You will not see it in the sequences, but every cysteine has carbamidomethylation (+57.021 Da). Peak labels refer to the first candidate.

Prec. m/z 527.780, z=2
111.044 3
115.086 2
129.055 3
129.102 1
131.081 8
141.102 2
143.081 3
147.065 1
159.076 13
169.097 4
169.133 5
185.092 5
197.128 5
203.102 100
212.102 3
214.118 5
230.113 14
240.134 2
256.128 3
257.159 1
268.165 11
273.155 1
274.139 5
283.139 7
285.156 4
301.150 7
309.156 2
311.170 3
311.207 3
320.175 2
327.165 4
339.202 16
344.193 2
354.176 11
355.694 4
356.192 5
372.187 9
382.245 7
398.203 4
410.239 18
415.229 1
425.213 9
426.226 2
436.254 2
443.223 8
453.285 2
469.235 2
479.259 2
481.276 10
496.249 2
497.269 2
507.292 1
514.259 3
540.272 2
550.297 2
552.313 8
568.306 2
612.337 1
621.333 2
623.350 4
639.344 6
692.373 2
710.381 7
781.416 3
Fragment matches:
ion	m/z
y(2)	203.102
y(3)	274.139
y(7)	612.337
b(2)	159.076
b(3)	230.113
b(4)	301.150
b(5)	372.187
b(6)	443.223
b(7)	540.272
b(8)	639.344
b(9)	710.381
b(10)	781.416
y(2)-18	185.092
y(3)-18	256.128
y(4)-18	327.165
y(5)-18	398.203
y(6)-18	497.269
b(3)-18	212.102
b(4)-18	283.139
b(5)-18	354.176
b(6)-18	425.213
b(8)-18	621.333
b(9)-18	692.373
a(2)	131.081
a(4)	273.155
a(5)	344.193
a(6)	415.229
int AA-28	115.086
int AP-28	141.102
int AA	143.081
int AP	169.097
int PV-28	169.133
int PV	197.128
int AAA	214.118
int AAP	240.134
int APV	268.165
int AAAA	285.156
int AAAP	311.170
int AAPV	339.202
int PVAAA	410.239
int PVAAAP	507.292
Rank 1: SAAAAAPVAAAPS (secure, 99%)
Mods: none
Molecular formula: C45H75N13O16
Calculated mass: 1053.5455 Da
Intensity explained: 81%
Cleavages seen: 10 of 12
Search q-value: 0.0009
Taxon: Dictyostelium discoideum
Observed mass: 1053.545 Da
Peptide ends: one end was not made by the enzyme
Order not fixed by the main ion series: S1-A2, P12-S13

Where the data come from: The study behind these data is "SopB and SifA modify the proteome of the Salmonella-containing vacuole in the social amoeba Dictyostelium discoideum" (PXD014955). Organisms in this study: Dictyostelium discoideum and Salmonella enterica subsp. enterica serovar Typhimurium str. 14028S. Sample conditions: fraction: gel slice 7. Digested with trypsin. MS instrument: Q Exactive | fragmentation: HCD.